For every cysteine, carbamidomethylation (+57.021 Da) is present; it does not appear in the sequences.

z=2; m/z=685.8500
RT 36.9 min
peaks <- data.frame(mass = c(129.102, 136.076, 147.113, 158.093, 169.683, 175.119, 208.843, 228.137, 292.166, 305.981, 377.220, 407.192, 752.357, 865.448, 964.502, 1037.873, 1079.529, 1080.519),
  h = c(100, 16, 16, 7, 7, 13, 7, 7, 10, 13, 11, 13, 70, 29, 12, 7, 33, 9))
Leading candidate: YKDVLPYDTTR 99%
PTMs: none; Calculated mass: 1369.6878 Da; Mass error: -1.7 ppm; Explained intensity: 56%; Bond coverage: 6 of 10; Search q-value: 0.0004; Source protein: Tyrosine-protein phosphatase non-receptor type 3 (PTPN3, P26045); Location: 676-686; Observed mass: 1369.685 Da; Order taken from the database: Y1-K2, P6-D8
Peak assignments: 136.08: Y immonium; 158.09: y1-NH3; 175.12: y1; 292.17: b2; 377.22: y3; 407.19: b3; 752.36: y6; 865.45: y7; 964.50: y8; 1079.53: y9

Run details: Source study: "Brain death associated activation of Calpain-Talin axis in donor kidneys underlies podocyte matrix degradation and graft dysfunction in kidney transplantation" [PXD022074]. Source organism: Homo sapiens. Conditions of this sample: run type: fraction series; material: kidney cortex biopsy, pooled; fraction: gel slice 07. The proteins had been digested by trypsin. The mass spectrometer used for acquisition was Q Exactive HF.